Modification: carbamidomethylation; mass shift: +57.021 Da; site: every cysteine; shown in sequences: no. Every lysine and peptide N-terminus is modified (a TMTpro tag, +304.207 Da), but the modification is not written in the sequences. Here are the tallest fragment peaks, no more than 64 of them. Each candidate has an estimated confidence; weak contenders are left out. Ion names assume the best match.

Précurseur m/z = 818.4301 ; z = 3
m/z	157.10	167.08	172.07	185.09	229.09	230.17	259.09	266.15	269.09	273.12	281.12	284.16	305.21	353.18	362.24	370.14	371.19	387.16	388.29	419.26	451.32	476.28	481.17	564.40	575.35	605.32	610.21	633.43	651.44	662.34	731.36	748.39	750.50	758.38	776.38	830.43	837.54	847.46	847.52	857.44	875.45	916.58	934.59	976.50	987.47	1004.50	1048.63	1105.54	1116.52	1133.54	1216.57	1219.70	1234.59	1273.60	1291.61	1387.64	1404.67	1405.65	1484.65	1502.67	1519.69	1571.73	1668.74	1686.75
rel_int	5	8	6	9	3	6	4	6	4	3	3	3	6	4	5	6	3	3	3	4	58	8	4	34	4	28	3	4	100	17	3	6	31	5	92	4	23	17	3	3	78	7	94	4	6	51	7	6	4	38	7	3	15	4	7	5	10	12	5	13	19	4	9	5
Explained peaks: 157.10 = internal-PS-CO; 167.08 = internal-PS-H2O; 172.07 = internal-GN; 185.09 = internal-PS; 229.09 = internal-NN; 259.09 = internal-EE; 266.15 = internal-PSV-H2O; 273.12 = internal-TGN; 284.16 = internal-PSV; 305.21 = whole tag; 362.24 = b1+; 371.19 = internal-PSVS; 387.16 = internal-TGNN; 419.26 = b2+; 451.32 = y1+; 476.28 = b3+; 564.40 = y2+; 605.32 = b4+; 633.43 = y3-H2O+; 651.44 = y3+; 662.34 = b5+; 748.39 = a6+; 750.50 = y4+; 758.38 = b6-H2O+; 776.38 = b6+; 837.54 = y5+; 847.46 = a7+; 857.44 = b7-H2O+; 875.45 = b7+; 916.58 = y6-H2O+; 934.59 = y6+; 976.50 = a8+; 987.47 = b8-NH3+; 1004.50 = b8+; 1048.63 = y7+; 1105.54 = a9+; 1116.52 = b9-NH3+; 1133.54 = b9+; 1216.57 = b10-H2O+; 1219.70 = y9+; 1234.59 = b10+; 1273.60 = b11-H2O+; 1291.61 = b11+; 1387.64 = b12-H2O+; 1405.65 = b12+; 1502.67 = b13-NH3+; 1519.69 = b13+; 1686.75 = b15-NH3+
ID: GGGEGNVEETGNNPSVSLK (confidence 99%)
Monoisotopic mass: 2452.2691 Da; Intensity explained: 92%; Bonds covered: 18 of 18; From protein: Transcriptional regulator ATRX (Atrx, A0A8I6GFB1); Species: Rattus norvegicus; Measured neutral mass: 2452.268 Da

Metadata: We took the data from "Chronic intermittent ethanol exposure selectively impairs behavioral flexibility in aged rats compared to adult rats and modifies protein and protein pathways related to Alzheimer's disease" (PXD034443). Organism of origin: Rattus norvegicus. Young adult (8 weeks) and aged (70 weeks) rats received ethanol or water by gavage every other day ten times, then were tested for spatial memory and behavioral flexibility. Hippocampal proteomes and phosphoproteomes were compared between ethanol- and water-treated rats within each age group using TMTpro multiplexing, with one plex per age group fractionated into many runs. The sample: material: hippocampus; time: young adult (8 weeks old at start); tmt mix: ethanol gavage and water gavage rats; fraction: 17. The protease here was trypsin. Instrument = Q Exactive HF.